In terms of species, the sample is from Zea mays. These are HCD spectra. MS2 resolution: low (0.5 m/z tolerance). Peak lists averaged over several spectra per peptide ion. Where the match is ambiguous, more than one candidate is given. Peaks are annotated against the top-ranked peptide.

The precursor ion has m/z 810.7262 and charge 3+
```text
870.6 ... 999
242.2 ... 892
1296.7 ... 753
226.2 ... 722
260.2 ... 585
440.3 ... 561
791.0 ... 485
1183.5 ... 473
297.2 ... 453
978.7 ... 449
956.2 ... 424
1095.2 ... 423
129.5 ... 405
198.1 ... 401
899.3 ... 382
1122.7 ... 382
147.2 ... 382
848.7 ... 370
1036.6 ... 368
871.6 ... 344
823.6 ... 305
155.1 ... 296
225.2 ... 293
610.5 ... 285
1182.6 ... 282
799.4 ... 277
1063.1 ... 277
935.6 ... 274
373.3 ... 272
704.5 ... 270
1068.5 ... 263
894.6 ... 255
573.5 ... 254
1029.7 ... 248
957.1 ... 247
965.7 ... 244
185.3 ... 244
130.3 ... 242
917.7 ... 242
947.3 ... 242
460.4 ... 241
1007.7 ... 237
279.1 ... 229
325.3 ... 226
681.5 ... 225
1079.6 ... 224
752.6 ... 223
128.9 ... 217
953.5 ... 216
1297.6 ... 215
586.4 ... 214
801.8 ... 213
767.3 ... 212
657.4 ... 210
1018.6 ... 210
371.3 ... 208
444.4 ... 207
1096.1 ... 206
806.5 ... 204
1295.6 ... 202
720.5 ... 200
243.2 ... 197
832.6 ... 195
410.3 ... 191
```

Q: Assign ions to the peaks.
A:
147.2,y1
225.2,b2-17
242.2,b2
260.2,y2
371.3,y3-18
373.3,b3
460.4,y4
573.5,y5
791.0,y15(2+)
848.7,y16(2+)
870.6,y8
871.6,y8 isotope
899.3,y17(2+)
956.2,y18(2+)
1007.7,y9
1029.7,y19(2+)
1095.2,y20(2+)
1122.7,y10

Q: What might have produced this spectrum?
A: {"LQMM[Oxidation]NTDSTGNVDHPSILAELK": "95%", "LQM[Oxidation]MNTDSTGNVDHPSILAELK": "5%"}

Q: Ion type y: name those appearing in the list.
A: y1, y2, y4, y5, y8, y9, y10, y15, y16, y17, y18, y19 and y20.

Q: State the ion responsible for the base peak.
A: At m/z 870.6: y8, corresponding to the last 8 residues (PSILAELK), charge 1+.

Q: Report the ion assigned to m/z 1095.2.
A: The ion at m/z 1095.2 is y20(2+), corresponding to the last 20 residues (MMNTDSTGNVDHPSILAELK), charge 2+.

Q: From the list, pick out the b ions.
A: b2 and b3.